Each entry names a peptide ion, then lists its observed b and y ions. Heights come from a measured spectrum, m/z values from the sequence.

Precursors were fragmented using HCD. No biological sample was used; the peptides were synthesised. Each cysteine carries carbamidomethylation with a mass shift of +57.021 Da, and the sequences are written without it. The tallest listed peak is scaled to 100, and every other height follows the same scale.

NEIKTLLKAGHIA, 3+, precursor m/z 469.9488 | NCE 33
203.139 45 y2
244.093 100 b2
298.679 13 y6^2
340.198 14 y3
355.221 9 y7^2
357.177 39 b3
397.219 13 y4
411.763 4 y8^2
462.287 12 y9^2
468.257 59 y5
470.795 12 b8^2
526.335 45 y10^2
582.877 31 y11^2
586.320 21 b5
596.352 54 y6
603.354 82 b11^2
647.398 11 y12^2
699.404 12 b6
709.436 31 y7
822.520 20 y8
923.567 34 y9

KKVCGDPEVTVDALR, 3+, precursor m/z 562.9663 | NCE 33
129.102 28 b2^2
175.119 31 y1
257.197 6 b2
287.171 2 y5^2
288.203 6 y2
337.695 2 y6^2
344.676 10 b6^2
356.266 8 b3
359.240 48 y3
393.202 7 b7^2
457.724 25 b8^2
474.267 75 y4
500.277 13 y9^2
507.258 10 b9^2
516.296 4 b4
557.782 4 b10^2
573.336 52 y5
607.316 2 b11^2
674.383 100 y6
688.345 37 b6
773.452 34 y7
779.898 1 y14^2
785.397 1 b7
902.494 7 y8
914.440 24 b8
999.547 4 y9
1013.508 5 b9
1114.574 1 y10

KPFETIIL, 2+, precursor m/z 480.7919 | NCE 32
132.102 38 y1
226.155 5 b2
245.186 16 y2
373.223 3 b3
502.266 6 b4
603.314 26 b5
716.398 100 b6
829.482 28 b7

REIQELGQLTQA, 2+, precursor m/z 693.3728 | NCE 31
218.114 25 y2
286.151 3 b2
319.161 19 y3
385.214 8 b6^2
399.235 8 b3
413.725 10 b7^2
432.245 2 y4
477.754 7 b8^2
527.294 14 b4
534.296 11 b9^2
584.820 17 b10^2
656.336 46 b5
769.420 51 b6
826.442 24 b7
954.500 100 b8
1067.584 50 b9
1168.632 37 b10

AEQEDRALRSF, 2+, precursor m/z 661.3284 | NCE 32
166.086 16 y1
201.087 25 b2
253.118 22 y2
329.146 6 b3
375.224 100 y6^2
409.219 12 y3
432.738 31 y7^2
497.259 6 y8^2
522.303 9 y4
535.273 50 b9^2
561.289 88 y9^2
573.215 3 b5
578.789 25 b10^2
593.341 25 y5
625.810 6 y10^2
729.316 12 b6
749.442 6 y6
800.353 6 b7
913.437 16 b8

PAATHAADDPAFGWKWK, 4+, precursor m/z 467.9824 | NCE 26
147.113 10 y1
169.097 10 b2
239.624 15 b5^2
275.143 8 b6^2
310.661 7 b7^2
333.192 10 y2
341.182 2 b4
352.698 9 y5^2
368.175 6 b8^2
425.688 100 b9^2
426.232 7 y6^2
461.287 10 y3
474.215 25 b10^2
478.241 3 b5
509.733 25 b11^2
510.277 30 y8^2
567.611 7 y15^3
567.790 7 y9^2
591.290 19 y16^3
625.304 3 y10^2
647.366 6 y4
660.822 8 y11^2
696.341 9 y12^2
704.388 40 y5
850.369 17 b9
851.456 26 y6
922.493 3 y7
1019.546 2 y8

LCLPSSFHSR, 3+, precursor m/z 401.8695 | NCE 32
175.119 13 y1
200.109 6 y3^2
262.151 14 y2
273.643 4 y4^2
274.122 31 b2
317.159 5 y5^2
360.675 13 y6^2
387.206 2 b3
399.210 24 y3
409.201 68 y7^2
465.743 4 y8^2
546.278 17 y4
633.310 39 y5
720.342 74 y6
817.395 100 y7

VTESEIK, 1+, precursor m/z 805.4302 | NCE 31
147.113 20 y1
201.123 37 b2
260.197 76 y2
330.166 28 b3
389.239 24 y3
417.198 27 b4
476.271 100 y4
546.241 96 b5
605.314 62 y5
659.325 63 b6
706.362 44 y6

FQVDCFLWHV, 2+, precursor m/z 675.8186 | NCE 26
255.145 22 y2
276.134 90 b2
375.203 11 b3
441.224 19 y3
490.230 4 b4
554.309 8 y4
602.284 5 y9^2
617.279 3 b9^2
701.377 7 y5
861.408 14 y6
976.435 52 y7
1075.503 100 y8
1096.492 2 b8